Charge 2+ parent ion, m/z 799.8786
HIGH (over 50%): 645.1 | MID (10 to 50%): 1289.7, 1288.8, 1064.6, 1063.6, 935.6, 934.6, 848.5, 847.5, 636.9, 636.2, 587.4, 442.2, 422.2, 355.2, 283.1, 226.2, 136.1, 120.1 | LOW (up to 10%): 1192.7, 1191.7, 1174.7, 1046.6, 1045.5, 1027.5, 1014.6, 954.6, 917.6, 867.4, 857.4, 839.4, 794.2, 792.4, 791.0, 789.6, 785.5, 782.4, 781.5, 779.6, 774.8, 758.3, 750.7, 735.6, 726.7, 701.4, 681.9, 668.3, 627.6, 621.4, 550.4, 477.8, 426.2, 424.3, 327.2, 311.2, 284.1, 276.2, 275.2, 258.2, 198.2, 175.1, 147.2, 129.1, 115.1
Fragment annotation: y(11)²⁺ 645.1, y(7) 847.5, y(9) 1063.6, y(8) 934.6, a(2) 283.1, y(11) 1288.8, y(9) 13C 1064.6, y(10)-H2O²⁺ 587.4, y(3) 422.2, immonium Y 136.1, y(7) 13C 848.5, y(11) 13C 1289.7, y(8) 13C 935.6, y(5) 621.4, y(1) 147.2, y(12)²⁺ 726.7, y(7)²⁺ 424.3, y(8)-NH3 917.6, y(2)-NH3 258.2, y(1)-H2O 129.1, y(4) 550.4, b(2) 311.2, y(10) 1191.7, y(10)-NH3 1174.7, p-H2O²⁺ 791.0, y(9)-H2O 1045.5, y(10) 13C 1192.7, y(2) 275.2
Rank 1: FYPQESPEAQFQK
Confidence: almost certain
Chemical formula: C74H103N17O23 | Monoisotopic mass: 1597.7413 Da | Error: +0.9 ppm | Matched intensity: 60% | Protein: Uncharacterized protein (TGME49_297120, S8FBD0) | Location: 323-335 | Organism: Toxoplasma gondii | Observed mass: 1597.743 Da | Order not shown by the fragments: P7-E8

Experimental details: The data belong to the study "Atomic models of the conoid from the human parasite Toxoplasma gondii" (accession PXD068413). Sampled organism(s): Toxoplasma gondii. Isolated conoid preparation run on 12% Bis-Tris SDS-PAGE, lanes cut into three sections and pooled, in-gel trypsin digestion; 2 h gradient on C18 CSH nanocolumn, Orbitrap Eclipse OT-IT-HCD. The enzyme used for digestion was trypsin. Run on Orbitrap Eclipse. MS2 resolution: low (0.5 m/z tolerance).